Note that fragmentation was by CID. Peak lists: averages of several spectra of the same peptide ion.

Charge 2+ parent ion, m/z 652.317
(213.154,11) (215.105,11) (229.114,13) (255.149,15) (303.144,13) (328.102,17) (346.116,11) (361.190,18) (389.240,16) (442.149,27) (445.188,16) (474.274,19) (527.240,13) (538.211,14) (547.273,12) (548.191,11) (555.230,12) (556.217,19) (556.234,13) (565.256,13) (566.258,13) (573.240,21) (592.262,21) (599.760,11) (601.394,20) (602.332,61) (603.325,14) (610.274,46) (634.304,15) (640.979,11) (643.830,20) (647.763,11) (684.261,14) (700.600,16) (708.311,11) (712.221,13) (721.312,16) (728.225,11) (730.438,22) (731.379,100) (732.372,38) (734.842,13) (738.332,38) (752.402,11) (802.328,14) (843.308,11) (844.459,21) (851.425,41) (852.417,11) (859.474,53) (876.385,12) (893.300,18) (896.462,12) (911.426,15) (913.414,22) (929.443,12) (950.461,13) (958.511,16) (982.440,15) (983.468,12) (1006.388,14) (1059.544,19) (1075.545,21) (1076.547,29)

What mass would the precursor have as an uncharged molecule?
1302.619 Da, where the mass equals 2 times (m/z − 1.00728).

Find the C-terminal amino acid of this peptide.
R, arginine.

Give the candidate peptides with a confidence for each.
EDTNLEQLWR 0.99

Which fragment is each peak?
  731.38 y5
  602.33 y4
  732.37 y5 M+1
  442.15 b4-H2O
  844.46 y6
  573.24 b5
  474.27 y3
  1059.54 y8
  556.22 b5-NH3
  361.19 y2
  328.10 b3-H2O
  958.51 y7
  684.26 b6-H2O
  555.23 b5-H2O
  346.12 b3

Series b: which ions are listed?
b3 and b5.